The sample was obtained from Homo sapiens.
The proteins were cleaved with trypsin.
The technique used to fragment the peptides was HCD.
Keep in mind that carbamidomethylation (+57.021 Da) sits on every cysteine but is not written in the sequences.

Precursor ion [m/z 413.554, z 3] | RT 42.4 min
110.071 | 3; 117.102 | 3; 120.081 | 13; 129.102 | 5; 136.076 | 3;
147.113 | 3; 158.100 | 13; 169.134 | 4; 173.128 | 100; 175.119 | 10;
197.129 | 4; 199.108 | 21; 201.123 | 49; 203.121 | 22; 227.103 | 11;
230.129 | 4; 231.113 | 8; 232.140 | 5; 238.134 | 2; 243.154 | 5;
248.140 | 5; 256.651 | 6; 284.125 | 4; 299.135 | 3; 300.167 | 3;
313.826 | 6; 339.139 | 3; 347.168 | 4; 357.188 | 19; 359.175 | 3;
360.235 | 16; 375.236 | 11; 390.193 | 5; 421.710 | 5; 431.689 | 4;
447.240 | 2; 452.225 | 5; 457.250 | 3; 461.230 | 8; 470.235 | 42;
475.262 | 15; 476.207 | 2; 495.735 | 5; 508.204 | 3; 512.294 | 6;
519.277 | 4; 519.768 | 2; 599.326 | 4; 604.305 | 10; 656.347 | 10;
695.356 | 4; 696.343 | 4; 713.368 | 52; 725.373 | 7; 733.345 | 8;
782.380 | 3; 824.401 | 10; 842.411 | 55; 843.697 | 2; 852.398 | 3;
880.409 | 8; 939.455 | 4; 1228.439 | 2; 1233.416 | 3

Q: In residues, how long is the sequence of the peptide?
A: 12 residues long.

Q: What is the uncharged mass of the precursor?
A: Neutral mass = 3 × (m/z − 1.00728) = 1237.640 Da.

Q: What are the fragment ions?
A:
- 175.119: y1 +R
- 375.236: y3 +SL
- 512.294: y4 +H
- 256.651: y4++
- 599.326: y5 +S
- 300.167: y5++
- 656.347: y6 +G
- 713.368: y7 +G
- 357.188: y7++
- 842.411: y8 +Q(+0.98)
- 421.710: y8++
- 939.455: y9 +P
- 470.235: y9++
- 313.826: y9+++
- 519.768: y10++ +V
- 201.123: b2 +SI
- 248.140: y4-NH3++
- 695.356: y7-H2O
- 696.343: y7-NH3
- 824.401: y8-H2O
- 461.230: y9-H2O++
- 173.128: a2
- 169.134: internal-VP-CO
- 197.129: internal-VP
- 199.108: internal-PQ(+0.98)-CO
- 227.103: internal-PQ(+0.98)
- 284.125: internal-PQ(+0.98)G
- 339.139: internal-GGSH
- 110.071: H immonium

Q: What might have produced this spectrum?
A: {"SIVPQ(+0.98)GGSHSLR": "99%"}